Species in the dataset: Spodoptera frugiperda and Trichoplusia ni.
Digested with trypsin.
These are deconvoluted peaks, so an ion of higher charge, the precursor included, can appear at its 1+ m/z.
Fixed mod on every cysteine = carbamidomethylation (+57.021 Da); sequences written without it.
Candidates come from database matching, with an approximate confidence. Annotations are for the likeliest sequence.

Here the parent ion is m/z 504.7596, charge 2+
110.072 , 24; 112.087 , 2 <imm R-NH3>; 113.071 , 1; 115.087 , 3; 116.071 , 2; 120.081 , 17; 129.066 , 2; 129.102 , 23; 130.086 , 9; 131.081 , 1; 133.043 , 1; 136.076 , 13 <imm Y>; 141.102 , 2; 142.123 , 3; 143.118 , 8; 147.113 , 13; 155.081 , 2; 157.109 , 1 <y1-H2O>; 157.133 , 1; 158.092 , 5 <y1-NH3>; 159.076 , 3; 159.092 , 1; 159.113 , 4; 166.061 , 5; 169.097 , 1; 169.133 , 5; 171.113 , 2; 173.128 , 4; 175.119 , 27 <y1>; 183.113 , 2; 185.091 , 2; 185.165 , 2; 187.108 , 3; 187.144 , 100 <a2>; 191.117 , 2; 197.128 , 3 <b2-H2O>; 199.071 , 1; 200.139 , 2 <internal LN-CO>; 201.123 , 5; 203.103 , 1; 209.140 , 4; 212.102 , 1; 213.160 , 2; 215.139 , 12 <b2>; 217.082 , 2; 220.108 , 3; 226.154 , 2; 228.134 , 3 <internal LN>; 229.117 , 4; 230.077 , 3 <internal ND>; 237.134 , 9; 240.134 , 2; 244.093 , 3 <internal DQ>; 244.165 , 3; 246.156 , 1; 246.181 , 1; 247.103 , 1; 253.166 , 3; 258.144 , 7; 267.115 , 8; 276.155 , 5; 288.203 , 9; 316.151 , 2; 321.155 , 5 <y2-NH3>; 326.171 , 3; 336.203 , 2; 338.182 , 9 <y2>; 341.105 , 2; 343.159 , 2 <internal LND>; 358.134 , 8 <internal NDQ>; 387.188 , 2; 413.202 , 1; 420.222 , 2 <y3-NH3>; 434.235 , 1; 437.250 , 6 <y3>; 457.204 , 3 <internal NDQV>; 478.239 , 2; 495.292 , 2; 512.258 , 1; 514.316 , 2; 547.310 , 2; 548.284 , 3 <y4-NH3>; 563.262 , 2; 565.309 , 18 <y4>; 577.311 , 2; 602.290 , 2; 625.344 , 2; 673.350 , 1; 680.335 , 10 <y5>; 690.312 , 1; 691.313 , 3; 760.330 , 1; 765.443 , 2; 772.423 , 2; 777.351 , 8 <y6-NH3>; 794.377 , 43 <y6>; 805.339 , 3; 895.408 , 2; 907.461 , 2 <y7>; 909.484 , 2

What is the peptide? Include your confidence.
TLNDQVYR - very high, 99%